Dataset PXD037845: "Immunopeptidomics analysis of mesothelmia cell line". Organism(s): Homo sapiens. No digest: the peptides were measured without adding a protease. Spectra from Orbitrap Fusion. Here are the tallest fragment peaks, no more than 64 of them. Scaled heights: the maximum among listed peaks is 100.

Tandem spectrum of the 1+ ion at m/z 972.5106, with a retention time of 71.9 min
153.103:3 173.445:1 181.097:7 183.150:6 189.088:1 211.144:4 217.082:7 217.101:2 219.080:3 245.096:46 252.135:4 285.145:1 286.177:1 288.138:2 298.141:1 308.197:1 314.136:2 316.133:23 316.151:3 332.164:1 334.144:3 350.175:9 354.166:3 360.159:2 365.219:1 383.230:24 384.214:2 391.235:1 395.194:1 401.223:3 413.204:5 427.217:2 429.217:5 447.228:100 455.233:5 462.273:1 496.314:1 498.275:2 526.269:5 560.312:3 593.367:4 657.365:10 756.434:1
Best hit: SEVPLPM[+15.9949]AI
Conf.: 99%
Chemical formula: C43H73N9O14S
Monoisotopic mass: 971.4998 Da
Precursor error: +3.7 ppm
Cleavages seen: 5 of 8
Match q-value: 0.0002
Protein's organism: Homo sapiens
Annotated peaks:
  350.175 y3+
  447.228 y4+
  560.312 y5+
  657.365 y6+
  756.434 y7+
  217.082 b2+
  316.151 b3+
  413.204 b4+
  286.177 y3-CH4SO+
  332.164 y3-H2O+
  383.230 y4-CH4SO+
  429.217 y4-H2O+
  496.314 y5-CH4SO+
  593.367 y6-CH4SO+
  395.194 b4-H2O+
  189.088 a2+
  183.150 int PL-CO
  211.144 int PL
  217.101 int PM[+15.9949]-CO
  219.080 int M[+15.9949]A
  245.096 int PM[+15.9949]
  308.197 int PLP
  316.133 int PM[+15.9949]A
  455.233 int PLPM[+15.9949]
  526.269 int PLPM[+15.9949]A